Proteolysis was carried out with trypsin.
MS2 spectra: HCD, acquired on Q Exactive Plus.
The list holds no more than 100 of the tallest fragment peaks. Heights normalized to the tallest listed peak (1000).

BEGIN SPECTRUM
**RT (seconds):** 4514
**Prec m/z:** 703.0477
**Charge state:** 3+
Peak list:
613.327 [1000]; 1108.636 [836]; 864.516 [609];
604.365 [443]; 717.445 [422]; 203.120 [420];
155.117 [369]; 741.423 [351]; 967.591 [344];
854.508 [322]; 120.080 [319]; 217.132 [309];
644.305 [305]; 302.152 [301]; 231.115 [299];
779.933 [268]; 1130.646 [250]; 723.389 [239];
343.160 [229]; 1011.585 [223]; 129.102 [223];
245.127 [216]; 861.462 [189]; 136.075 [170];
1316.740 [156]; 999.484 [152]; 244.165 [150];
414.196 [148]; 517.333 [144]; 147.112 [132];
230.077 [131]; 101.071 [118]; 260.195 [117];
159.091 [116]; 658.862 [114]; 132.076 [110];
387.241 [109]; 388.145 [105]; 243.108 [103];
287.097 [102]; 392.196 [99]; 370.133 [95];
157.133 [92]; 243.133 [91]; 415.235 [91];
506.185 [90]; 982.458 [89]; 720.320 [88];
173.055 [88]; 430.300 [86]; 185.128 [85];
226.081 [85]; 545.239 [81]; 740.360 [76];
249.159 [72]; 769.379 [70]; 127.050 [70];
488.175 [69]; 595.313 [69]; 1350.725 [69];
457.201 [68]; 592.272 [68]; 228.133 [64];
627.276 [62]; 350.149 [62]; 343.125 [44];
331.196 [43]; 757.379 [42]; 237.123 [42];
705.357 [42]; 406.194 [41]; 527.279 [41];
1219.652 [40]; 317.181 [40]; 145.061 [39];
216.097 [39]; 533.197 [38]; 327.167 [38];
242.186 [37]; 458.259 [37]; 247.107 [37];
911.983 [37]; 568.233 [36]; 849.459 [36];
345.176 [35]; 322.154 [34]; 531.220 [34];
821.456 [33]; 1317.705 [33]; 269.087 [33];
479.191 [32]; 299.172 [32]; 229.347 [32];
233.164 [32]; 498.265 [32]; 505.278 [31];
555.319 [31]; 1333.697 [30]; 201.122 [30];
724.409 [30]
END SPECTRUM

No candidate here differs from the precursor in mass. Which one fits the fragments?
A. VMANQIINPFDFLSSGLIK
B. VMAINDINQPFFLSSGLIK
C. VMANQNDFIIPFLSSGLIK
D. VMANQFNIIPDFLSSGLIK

B, peptide VMAINDINQPFFLSSGLIK.

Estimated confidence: confident
Annotation:
  101.071 imm(Q)
  120.080 imm(F)
  129.102 y1-H2O
  147.112 y1
  203.120 a2
  231.115 b2
  242.186 y2-H2O
  260.195 y2
  299.172 internal AIN
  302.152 b3
  343.160 internal IND
  345.176 internal LSSG
  387.241 a4
  392.196 internal PFF
  414.196 internal AIND
  415.235 b4
  430.300 y4
  457.201 internal NDIN
  505.278 internal PFFL
  517.333 y5
  604.365 y6
  627.276 b6-NH3
  644.305 b6
  717.445 y7
  740.360 b7-NH3
  757.379 b7
  864.516 y8
  982.458 b9-NH3
  999.484 b9
  1011.585 y9
  1108.636 y10
  1333.697 y12-NH3
  1350.725 y12